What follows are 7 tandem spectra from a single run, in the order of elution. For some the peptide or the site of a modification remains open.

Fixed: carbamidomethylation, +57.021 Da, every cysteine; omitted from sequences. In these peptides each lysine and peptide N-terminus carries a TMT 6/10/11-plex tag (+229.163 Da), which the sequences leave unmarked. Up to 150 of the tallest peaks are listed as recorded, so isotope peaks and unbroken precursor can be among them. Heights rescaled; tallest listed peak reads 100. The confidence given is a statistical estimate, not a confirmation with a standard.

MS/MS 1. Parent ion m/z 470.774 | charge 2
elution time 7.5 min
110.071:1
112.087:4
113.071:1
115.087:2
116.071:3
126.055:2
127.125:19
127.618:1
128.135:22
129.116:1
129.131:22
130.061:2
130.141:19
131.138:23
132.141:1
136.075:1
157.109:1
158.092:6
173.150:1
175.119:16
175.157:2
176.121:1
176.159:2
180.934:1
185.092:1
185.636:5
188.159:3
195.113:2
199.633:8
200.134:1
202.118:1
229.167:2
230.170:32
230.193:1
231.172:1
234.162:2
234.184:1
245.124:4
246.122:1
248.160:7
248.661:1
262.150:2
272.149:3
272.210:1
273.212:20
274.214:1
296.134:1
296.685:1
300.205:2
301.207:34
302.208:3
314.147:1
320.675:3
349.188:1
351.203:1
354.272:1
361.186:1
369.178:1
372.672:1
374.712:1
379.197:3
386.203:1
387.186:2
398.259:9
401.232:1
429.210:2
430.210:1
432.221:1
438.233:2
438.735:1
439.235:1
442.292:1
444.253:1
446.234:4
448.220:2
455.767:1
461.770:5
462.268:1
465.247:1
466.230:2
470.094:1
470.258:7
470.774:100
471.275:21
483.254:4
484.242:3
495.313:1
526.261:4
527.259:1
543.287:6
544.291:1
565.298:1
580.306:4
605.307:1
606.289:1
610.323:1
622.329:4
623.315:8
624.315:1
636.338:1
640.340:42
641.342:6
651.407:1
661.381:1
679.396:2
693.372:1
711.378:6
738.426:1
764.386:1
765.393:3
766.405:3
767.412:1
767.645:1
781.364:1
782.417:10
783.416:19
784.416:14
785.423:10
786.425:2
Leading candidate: APPPSSR [strong]
Theoretical neutral mass: 939.5341 Da
Fragment annotation: 175.119 y1; 262.150 y2; 446.234 y4; 543.287 y5; 272.149 y5^2+; 640.340 y6; 320.675 y6^2+; 301.207 b1; 398.259 b2; 495.313 b3; 679.396 b5; 157.109 y1-H2O; 158.092 y1-NH3; 245.124 y2-NH3; 429.210 y4-NH3; 526.261 y5-NH3; 622.329 y6-H2O; 623.315 y6-NH3; 661.381 b5-H2O; 273.212 a1; 461.770 precursor-H2O^2+; 470.774 precursor^2+; 185.092 int PS; 195.113 int PP; 369.178 int PPSS; 379.197 int PPPS; 466.230 int PPPSS; 112.087 immonium R-NH3; 230.170 whole tag; 127.125 reporter ion; 128.135 reporter ion; 129.131 reporter ion; 130.141 reporter ion; 131.138 reporter ion; 132.141 reporter ion isotope; 176.121 y1 isotope; 231.172 whole tag isotope; 274.214 a1 isotope; 302.208 b1 isotope; 430.210 y4-NH3 isotope; 462.268 precursor-H2O^2+ isotope; 471.275 precursor^2+ isotope; 544.291 y5 isotope; 624.315 y6-NH3 isotope; 641.342 y6 isotope

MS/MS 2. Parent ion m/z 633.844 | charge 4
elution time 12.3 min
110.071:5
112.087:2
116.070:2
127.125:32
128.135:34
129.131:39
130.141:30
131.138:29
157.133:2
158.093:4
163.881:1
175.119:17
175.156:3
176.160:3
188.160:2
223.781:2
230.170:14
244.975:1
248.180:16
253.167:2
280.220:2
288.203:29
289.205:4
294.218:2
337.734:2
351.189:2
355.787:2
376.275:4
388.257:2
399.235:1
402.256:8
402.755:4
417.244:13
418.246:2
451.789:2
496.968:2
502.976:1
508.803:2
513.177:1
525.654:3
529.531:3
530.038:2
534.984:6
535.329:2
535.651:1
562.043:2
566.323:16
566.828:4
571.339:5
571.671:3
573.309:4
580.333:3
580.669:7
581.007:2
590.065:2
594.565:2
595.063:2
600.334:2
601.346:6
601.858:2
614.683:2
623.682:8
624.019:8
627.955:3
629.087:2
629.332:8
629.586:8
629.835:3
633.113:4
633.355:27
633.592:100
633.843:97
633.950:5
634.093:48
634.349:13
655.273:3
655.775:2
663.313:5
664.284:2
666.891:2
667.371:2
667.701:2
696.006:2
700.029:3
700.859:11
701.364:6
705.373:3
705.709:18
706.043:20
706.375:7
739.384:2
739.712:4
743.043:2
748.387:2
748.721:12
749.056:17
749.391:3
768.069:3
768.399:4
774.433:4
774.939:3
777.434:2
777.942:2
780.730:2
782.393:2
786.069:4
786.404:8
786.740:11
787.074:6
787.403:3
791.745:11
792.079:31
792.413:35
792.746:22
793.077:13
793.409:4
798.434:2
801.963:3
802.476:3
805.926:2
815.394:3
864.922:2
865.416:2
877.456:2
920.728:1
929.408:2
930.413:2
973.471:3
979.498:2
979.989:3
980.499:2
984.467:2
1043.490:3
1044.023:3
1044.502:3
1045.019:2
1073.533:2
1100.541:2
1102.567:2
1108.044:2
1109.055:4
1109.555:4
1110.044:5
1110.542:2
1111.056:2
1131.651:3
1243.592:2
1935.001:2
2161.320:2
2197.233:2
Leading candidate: unknown

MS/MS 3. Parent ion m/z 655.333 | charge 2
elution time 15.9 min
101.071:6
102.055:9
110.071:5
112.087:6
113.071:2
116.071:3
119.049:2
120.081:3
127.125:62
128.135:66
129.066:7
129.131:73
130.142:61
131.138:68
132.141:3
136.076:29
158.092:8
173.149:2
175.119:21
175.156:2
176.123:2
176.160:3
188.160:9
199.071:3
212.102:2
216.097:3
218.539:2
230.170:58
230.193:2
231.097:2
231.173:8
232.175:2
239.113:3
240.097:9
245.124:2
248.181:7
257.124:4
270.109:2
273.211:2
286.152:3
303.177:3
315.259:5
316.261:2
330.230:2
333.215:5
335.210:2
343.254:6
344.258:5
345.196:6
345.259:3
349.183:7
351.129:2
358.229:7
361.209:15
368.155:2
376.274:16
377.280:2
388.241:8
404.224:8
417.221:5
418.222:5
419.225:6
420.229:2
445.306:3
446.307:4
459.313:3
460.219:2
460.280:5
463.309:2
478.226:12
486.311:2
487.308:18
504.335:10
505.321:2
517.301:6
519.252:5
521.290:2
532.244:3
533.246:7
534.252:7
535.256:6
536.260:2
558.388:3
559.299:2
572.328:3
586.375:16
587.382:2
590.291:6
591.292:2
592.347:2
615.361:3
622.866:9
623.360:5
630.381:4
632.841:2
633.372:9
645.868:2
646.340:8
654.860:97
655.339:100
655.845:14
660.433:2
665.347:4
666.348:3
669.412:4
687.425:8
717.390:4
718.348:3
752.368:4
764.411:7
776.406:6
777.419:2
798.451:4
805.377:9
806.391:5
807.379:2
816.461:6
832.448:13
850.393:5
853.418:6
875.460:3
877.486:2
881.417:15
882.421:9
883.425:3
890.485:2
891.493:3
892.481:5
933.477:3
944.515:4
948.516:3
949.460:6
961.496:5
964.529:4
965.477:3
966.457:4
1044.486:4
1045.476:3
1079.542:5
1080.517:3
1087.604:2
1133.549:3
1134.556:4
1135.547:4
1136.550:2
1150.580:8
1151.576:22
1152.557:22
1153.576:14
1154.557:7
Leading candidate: MVGISDESSR [moderate]
Fragment annotation: 175.119 y1; 349.183 y3; 478.226 y4; 850.393 y8; 949.460 y9; 361.209 b1; 460.280 b2; 517.301 b3; 630.381 b4; 832.448 b6; 961.496 b7; 158.092 y1-NH3; 245.124 y2-NH3; 460.219 y4-H2O; 333.215 a1; 646.340 precursor-H2O^2+; 655.339 precursor^2+; 102.055 immonium E; 112.087 immonium R-NH3; 230.170 whole tag; 127.125 reporter ion; 128.135 reporter ion; 129.131 reporter ion; 130.142 reporter ion; 131.138 reporter ion; 132.141 reporter ion isotope; 176.123 y1 isotope; 231.173 whole tag isotope; 232.175 whole tag 2nd isotope; 655.845 precursor^2+ isotope

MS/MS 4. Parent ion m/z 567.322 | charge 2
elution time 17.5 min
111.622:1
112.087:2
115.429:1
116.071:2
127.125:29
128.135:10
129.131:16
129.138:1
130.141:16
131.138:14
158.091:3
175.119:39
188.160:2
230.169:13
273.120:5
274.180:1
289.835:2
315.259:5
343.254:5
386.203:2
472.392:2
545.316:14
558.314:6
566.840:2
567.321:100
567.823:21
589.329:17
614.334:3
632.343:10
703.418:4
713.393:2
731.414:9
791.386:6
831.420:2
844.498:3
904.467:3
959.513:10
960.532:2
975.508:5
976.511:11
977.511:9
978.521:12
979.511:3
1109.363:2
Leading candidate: LSDSVIDR [strong]
Theoretical neutral mass: 1132.6291 Da
Fragment annotation: 175.119 y1; 589.329 y5; 791.386 y7; 343.254 b1; 545.316 b3; 632.343 b4; 731.414 b5; 844.498 b6; 959.513 b7; 158.091 y1-NH3; 273.120 y2-NH3; 386.203 y3-NH3; 614.334 b4-H2O; 713.393 b5-H2O; 315.259 a1; 703.418 a5; 558.314 precursor-H2O^2+; 567.321 precursor^2+; 112.087 immonium R-NH3; 230.169 whole tag; 127.125 reporter ion; 128.135 reporter ion; 129.131 reporter ion; 129.138 reporter ion; 130.141 reporter ion; 131.138 reporter ion; 567.823 precursor^2+ isotope

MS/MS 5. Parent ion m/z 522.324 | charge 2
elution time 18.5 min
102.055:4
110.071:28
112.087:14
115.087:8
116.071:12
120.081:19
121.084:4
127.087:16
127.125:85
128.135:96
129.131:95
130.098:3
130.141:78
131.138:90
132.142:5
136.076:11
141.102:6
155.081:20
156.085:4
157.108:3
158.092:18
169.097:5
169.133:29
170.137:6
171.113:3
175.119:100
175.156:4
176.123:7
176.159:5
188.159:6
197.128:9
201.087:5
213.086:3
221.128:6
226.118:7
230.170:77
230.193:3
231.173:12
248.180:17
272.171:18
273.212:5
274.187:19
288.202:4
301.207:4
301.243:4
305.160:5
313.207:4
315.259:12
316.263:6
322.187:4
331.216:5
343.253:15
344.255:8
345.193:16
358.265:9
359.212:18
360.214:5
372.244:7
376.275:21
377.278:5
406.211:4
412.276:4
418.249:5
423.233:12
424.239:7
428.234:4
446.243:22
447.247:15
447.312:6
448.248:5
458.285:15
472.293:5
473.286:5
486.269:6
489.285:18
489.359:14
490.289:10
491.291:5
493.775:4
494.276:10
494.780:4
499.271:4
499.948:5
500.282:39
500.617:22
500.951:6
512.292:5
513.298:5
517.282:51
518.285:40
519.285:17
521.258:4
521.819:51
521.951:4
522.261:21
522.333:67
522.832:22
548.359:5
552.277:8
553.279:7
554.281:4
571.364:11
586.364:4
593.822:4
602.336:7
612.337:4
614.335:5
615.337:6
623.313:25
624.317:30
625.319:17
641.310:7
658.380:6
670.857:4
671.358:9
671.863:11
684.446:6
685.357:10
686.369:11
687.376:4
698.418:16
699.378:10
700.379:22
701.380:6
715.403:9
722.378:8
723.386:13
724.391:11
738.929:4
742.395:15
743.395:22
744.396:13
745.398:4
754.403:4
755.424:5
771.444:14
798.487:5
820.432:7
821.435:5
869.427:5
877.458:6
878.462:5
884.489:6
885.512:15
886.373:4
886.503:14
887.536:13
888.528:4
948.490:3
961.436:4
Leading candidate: VEIINAR [moderate]
Fragment annotation: 175.119 y1; 473.286 y4; 586.364 y5; 715.403 y6; 458.285 b2; 571.364 b3; 684.446 b4; 798.487 b5; 157.108 y1-H2O; 158.092 y1-NH3; 301.243 a1; 102.055 immonium E; 112.087 immonium R-NH3; 230.170 whole tag; 127.125 reporter ion; 128.135 reporter ion; 129.131 reporter ion; 130.141 reporter ion; 131.138 reporter ion; 132.142 reporter ion isotope; 176.123 y1 isotope; 231.173 whole tag isotope
Probable co-eluting peptide: ESAPAGPVAETFR, charge 3, m/z 520.95; its peaks: 322.187 y2; 423.233 y3; 446.243 b2; 517.282 b3; 552.277 y4; 614.335 b4; 623.313 y5; 722.378 y6; 742.395 b6

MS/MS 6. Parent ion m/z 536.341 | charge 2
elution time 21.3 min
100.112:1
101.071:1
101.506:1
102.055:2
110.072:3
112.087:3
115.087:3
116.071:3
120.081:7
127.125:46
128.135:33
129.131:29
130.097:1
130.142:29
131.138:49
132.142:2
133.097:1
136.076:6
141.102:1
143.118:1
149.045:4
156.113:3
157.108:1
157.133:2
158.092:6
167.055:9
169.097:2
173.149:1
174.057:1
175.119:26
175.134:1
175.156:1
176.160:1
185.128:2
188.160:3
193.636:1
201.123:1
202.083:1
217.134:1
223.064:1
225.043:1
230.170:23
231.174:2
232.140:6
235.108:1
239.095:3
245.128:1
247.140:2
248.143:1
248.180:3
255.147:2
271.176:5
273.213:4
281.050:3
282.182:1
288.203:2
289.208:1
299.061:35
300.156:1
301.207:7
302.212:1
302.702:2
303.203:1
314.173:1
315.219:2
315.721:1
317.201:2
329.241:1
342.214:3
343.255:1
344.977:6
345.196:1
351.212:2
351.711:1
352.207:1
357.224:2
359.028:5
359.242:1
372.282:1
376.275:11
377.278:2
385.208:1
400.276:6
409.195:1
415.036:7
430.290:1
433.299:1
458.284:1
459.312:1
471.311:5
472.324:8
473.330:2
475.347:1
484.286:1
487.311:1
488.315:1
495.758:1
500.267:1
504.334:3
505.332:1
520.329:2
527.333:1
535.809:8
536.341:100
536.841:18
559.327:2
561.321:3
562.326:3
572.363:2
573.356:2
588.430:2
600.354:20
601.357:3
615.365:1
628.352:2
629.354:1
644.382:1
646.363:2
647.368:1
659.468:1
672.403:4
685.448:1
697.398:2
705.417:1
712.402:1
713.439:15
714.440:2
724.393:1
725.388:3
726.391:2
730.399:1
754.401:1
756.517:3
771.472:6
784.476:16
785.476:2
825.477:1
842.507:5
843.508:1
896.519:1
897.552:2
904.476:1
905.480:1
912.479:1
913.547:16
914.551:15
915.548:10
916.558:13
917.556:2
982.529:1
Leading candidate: AVAELALR [weak]; else AVAELLAR [very weak]
The order of two neighbouring residues is in doubt.
Fragment annotation for the leading candidate: 175.119 y1; 288.203 y2; 359.242 y3; 472.324 y4; 672.403 y6; 771.472 y7; 301.207 b1; 400.276 b2; 471.311 b3; 600.354 b4; 713.439 b5; 784.476 b6; 897.552 b7; 157.108 y1-H2O; 158.092 y1-NH3; 271.176 y2-NH3; 342.214 y3-NH3; 273.213 a1; 372.282 a2; 572.363 a4; 685.448 a5; 527.333 precursor-H2O^2+; 536.341 precursor^2+; 300.156 int VAE; 314.173 int AEL; 385.208 int AELA; 102.055 immonium E; 112.087 immonium R-NH3; 230.170 whole tag; 127.125 reporter ion; 128.135 reporter ion; 129.131 reporter ion; 130.142 reporter ion; 131.138 reporter ion; 132.142 reporter ion isotope; 231.174 whole tag isotope; 302.212 b1 isotope; 473.330 y4 isotope; 536.841 precursor^2+ isotope; 601.357 b4 isotope; 714.440 b5 isotope; 785.476 b6 isotope

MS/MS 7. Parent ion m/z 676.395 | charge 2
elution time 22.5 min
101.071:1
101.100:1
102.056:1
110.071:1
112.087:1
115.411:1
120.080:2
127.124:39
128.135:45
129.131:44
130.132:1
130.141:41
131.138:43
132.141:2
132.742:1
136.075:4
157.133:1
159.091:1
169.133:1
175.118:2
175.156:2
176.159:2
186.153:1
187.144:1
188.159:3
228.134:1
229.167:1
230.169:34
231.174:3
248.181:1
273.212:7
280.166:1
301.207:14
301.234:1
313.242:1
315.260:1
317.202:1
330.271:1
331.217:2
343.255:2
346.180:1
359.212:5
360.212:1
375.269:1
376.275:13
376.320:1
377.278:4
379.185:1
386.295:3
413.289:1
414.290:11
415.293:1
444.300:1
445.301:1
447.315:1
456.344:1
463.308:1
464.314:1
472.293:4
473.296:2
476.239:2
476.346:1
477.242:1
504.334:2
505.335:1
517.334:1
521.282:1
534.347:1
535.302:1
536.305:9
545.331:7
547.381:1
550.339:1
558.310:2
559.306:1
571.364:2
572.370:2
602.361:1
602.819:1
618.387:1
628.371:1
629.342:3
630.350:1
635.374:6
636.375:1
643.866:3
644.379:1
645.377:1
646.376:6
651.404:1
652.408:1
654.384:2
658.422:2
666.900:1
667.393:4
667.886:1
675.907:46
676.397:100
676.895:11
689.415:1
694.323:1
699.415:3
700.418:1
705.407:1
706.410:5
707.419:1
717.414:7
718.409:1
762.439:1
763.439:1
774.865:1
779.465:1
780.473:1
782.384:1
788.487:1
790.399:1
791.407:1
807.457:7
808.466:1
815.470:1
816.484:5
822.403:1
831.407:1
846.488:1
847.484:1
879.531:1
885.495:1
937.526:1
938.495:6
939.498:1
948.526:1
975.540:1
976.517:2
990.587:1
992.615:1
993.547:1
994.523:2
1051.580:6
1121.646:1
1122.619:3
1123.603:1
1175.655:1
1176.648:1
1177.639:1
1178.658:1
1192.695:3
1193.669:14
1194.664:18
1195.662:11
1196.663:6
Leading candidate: ALMTAVCK [very strong]
Theoretical neutral mass: 1350.7769 Da
Fragment annotation: 376.275 y1; 536.305 y2; 635.374 y3; 706.410 y4; 807.457 y5; 938.495 y6; 1051.580 y7; 301.207 b1; 414.290 b2; 545.331 b3; 646.376 b4; 717.414 b5; 816.484 b6; 976.517 b7; 628.371 b4-H2O; 273.212 a1; 386.295 a2; 517.334 a3; 618.387 a4; 689.415 a5; 788.487 a6; 667.393 precursor-H2O^2+; 667.886 precursor-NH3^2+; 676.397 precursor^2+; 346.180 int LMT; 230.169 whole tag; 127.124 reporter ion; 128.135 reporter ion; 129.131 reporter ion; 130.132 reporter ion; 130.141 reporter ion; 131.138 reporter ion; 132.141 reporter ion isotope; 231.174 whole tag isotope; 377.278 y1 isotope; 415.293 b2 isotope; 636.375 y3 isotope; 676.895 precursor^2+ isotope; 707.419 y4 isotope; 808.466 y5 isotope; 939.498 y6 isotope

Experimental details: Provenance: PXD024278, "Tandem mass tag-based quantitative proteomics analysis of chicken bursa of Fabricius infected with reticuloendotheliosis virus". The sample comes from Gallus gallus. Bursa ground in liquid nitrogen, TCA/acetone precipitation, SDS lysis, trypsin digestion, TMT labelling and pooling, high-pH reversed-phase fractionation into 6 fractions; nanoLC (EASY-nLC 1000) Q Exactive Plus DDA. Sample details: strain: specific-pathogen-free chicken; material: bursa of Fabricius; fraction: 5. The proteins were cleaved with trypsin. The spectra come from Q Exactive Plus, and fragmentation was by HCD.